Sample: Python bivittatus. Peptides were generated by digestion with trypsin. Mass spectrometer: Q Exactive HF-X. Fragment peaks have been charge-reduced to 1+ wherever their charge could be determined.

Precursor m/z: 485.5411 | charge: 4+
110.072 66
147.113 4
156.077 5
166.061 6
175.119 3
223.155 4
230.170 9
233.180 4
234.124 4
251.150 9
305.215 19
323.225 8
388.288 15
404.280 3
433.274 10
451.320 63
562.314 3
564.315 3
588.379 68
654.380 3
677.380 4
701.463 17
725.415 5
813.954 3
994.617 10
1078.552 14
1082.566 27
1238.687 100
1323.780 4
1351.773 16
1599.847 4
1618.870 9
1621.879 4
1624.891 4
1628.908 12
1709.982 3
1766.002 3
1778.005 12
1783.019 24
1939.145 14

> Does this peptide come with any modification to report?
Yes, it is modified: a TMTpro tag on the N-terminus, a TMTpro tag on K3 and a TMTpro tag on K8.

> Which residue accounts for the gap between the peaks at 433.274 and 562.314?
The residue matching the gap of 129.040 is glutamate (E), residue mass 129.043.

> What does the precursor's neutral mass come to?
The m/z less the proton mass (1.00728), all multiplied by 4, is 1938.135 Da.

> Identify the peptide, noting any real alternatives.
#1 (tmtpro)-QEK(tmtpro)EDLHK(tmtpro)	firm

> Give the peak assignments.
1238.687 b5; 588.379 y2; 110.072 immonium H; 451.320 y1; 305.215 cleaved tag; 701.463 y3; 1351.773 b6; 1939.145 parent; 433.274 b1; 994.617 b3; 251.150 internal-LH; 677.380 internal-K(tmtpro)ED; 223.155 internal-LH-CO; 1323.780 a6; 562.314 b2

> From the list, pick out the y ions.
y1, y2 and y3.

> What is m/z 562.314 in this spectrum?
The ion observed at m/z 562.314 is b2. It represents the first 2 residues (QE), charge 1+.